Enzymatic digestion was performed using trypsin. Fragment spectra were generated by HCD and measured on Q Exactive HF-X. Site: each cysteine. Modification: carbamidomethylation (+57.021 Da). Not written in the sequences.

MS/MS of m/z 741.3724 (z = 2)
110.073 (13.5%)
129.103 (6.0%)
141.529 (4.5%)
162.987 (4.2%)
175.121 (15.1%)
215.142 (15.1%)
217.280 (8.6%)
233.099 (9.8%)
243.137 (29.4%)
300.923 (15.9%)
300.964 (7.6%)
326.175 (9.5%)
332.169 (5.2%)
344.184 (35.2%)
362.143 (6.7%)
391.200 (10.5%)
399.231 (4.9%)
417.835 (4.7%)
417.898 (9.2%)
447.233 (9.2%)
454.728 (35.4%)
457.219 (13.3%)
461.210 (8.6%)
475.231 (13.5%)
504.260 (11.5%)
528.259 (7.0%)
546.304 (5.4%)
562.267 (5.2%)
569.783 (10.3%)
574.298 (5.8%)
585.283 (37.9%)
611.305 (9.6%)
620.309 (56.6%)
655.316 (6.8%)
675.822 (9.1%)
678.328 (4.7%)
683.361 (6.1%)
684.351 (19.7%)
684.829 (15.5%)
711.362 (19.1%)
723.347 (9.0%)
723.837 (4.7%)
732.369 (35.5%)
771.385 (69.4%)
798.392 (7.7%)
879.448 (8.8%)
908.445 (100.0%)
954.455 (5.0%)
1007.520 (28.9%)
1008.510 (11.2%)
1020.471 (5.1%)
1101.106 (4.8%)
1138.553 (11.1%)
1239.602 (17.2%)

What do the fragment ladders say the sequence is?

At charge 2+, a precursor m/z of 741.3724 gives a neutral mass of 1480.730 Da.

y ladder, starting at 19.018 for water plus a proton, read from the C-terminus:
y1 175.121: +156.103 = R
y3 391.200: +216.079 = maybe D + T, or E + S; order not shown
y4 528.259: +137.059 = H
y5 585.283: +57.024 = G
y6 684.351: +99.068 = V
y7 771.385: +87.034 = S
y8 908.445: +137.060 = H
y9 1007.520: +99.075 = V
y10 1138.553: +131.033 = M
y11 1239.602: +101.049 = T
Step from the last y ion to MH+: 242.14 = maybe E + L/I, or K + N; order not shown

From the N-terminus, the b series, with one proton (1.007) as its origin:
b2 243.137: +242.130 = maybe E + L/I, or K + N; order not shown
b3 344.184: +101.047 = T
b4 475.231: +131.047 = M
b5 574.298: +99.067 = V
b6 711.362: +137.064 = H
b7 798.392: +87.030 = S

The steps fix {242.130}TMVHSVGH{216.079}R, where a mass stands for residues that they leave open.

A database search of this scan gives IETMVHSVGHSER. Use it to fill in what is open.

The gap of 242.130 is IE, calculated 242.127.
The gap of 216.079 is SE, calculated 216.075.
Total: 1480.709 Da calculated, 1480.730 Da from the precursor.

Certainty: 99%
Fragment assignments: 110.073: H immonium, 175.121: y1, 215.142: a2, 233.099: internal-TM, 243.137: b2, 326.175: b3-H2O, 332.169: internal-TMV, 344.184: b3, 362.143: internal-ETM, 391.200: y3, 447.233: a4, 454.728: y8++, 457.219: b4-H2O, 461.210: internal-ETMV, 475.231: b4, 504.260: y9++, 528.259: y4, 546.304: a5, 569.783: y10++, 574.298: b5, 585.283: y5, 611.305: y11-H2O++, 620.309: y11++, 675.822: y12-H2O++, 683.361: a6, 684.351: y6, 684.829: y12++, 711.362: b6, 732.369: p-H2O++, 771.385: y7, 798.392: b7, 879.448: b8-H2O, 908.445: y8, 1007.520: y9, 1138.553: y10, 1239.602: y11